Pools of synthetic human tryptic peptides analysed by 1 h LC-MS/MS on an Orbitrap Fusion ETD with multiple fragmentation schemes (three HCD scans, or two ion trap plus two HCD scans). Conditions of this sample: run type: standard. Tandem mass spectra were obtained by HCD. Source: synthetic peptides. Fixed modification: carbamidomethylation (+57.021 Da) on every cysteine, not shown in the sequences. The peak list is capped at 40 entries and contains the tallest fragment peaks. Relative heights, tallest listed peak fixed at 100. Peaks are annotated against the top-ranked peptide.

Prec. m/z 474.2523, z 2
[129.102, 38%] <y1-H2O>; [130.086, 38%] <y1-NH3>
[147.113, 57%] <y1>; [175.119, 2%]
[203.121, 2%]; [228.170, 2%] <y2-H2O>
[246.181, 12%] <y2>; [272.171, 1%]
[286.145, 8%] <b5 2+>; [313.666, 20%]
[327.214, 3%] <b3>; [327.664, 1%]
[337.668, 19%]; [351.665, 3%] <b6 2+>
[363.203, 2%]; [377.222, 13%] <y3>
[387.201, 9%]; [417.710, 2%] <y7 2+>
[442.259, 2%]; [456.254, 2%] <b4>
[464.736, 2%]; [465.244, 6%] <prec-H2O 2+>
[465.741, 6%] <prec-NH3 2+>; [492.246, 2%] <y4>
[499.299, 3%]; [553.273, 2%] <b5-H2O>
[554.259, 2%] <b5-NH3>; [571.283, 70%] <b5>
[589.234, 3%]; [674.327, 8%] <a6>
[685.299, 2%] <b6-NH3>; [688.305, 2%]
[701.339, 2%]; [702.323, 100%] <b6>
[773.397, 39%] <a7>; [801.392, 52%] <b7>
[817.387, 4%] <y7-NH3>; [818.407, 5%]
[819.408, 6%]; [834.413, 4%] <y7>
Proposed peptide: LGREDMVK (prob. 99%)
PTMs: none | Chemical formula: C39H70N12O13S | Calculated mass: 946.4906 Da | Matched intensity: 85% | Cleavages seen: 6 of 7 | Measured neutral mass: 946.490 Da | Order taken from the database: G2-R3